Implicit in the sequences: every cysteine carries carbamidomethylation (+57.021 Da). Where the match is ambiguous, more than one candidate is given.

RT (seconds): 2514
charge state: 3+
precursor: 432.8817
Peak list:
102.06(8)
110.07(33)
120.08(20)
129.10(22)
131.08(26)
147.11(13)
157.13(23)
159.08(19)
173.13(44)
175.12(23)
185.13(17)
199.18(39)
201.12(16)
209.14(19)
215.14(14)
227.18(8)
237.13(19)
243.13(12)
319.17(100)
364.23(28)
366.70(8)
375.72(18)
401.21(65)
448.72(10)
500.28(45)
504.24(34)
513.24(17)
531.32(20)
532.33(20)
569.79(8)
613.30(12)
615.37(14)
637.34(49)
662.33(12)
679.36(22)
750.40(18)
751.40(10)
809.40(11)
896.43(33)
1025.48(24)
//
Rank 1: ASIESFEEKEK
Probability: 99%
Competing matches: nothing close
Chemical formula: C56H89N13O22 | Theoretical neutral mass: 1295.6245 Da | Precursor mass error: -1.0 ppm | Intensity explained: 29% | Bond coverage: 7 of 10 | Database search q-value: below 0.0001 | Protein: CTP synthase (pyrG, A0A6N2SFB1) | Order not shown by the fragments: E7-E10
Peak assignments: 504.24 -> y8-H2O^2+, 896.43 -> y7, 131.08 -> a2, 1025.48 -> y8, 129.10 -> y1-H2O, 120.08 -> imm. F, 159.08 -> b2, 513.24 -> y8^2+, 147.11 -> y1, 613.30 -> y10^2+, 662.33 -> y5, 809.40 -> y6, 448.72 -> y7^2+, 102.06 -> imm. E, 569.79 -> y9^2+
Probable second peptide in the scan: LLHVPER, 2+, precursor 432.26. Ions: 175.12 -> y1, 227.18 -> b2, 364.23 -> b3, 401.21 -> y3, 500.28 -> y4, 637.34 -> y5

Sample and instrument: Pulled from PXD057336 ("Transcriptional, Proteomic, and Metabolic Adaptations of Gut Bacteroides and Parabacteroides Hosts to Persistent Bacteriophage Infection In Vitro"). The peptides come from proteins digested with trypsin. Mass spectrometer: Orbitrap Exploris 480. Fragmentation method: HCD.